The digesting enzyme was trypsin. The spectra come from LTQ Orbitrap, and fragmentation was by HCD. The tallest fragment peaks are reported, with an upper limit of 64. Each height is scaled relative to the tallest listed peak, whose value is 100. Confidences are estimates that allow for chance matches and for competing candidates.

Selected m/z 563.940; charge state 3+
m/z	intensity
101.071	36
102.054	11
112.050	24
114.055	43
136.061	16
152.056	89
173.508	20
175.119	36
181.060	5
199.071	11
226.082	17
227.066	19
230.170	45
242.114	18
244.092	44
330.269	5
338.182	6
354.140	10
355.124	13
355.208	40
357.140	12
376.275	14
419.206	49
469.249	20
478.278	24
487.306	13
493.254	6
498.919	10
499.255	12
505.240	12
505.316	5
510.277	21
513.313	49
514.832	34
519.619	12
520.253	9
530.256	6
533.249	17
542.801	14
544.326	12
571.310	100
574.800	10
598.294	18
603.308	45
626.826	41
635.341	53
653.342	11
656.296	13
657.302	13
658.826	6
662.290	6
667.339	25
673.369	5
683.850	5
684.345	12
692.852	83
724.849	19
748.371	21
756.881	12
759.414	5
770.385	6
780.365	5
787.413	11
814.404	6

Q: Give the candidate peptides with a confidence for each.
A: (+42.01)-AQDQGEK(+229.16)ENPM(+15.99)R, 0.99

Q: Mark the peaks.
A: 175.119 y1, 419.206 y3, 533.249 y4, 662.290 y5, 510.277 y6(2+), 574.800 y7(2+), 603.308 y8(2+), 667.339 y9(2+), 724.849 y10(2+), 114.055 b1, 242.114 b2, 357.140 b3, 355.208 y3-64, 469.249 y4-64, 598.294 y5-64, 478.278 y6-64(2+), 542.801 y7-64(2+), 571.310 y8-64(2+), 635.341 y9-64(2+), 658.826 y9-17(2+), 692.852 y10-64(2+), 780.365 y11-17(2+), 544.326 GEK(+229.16) internal, 673.369 GEK(+229.16)E internal, 101.071 Q immonium, 102.054 E immonium, 230.170 whole tag

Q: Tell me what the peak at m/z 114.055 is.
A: That peak, m/z 114.055, is b1: the first residue (A), charge 1+.

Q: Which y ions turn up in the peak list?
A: y1, y3, y4, y5, y6, y7, y8, y9 and y10.

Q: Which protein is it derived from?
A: Large ribosomal subunit protein uL5 (RPL11, P62913), residues 2 to 13.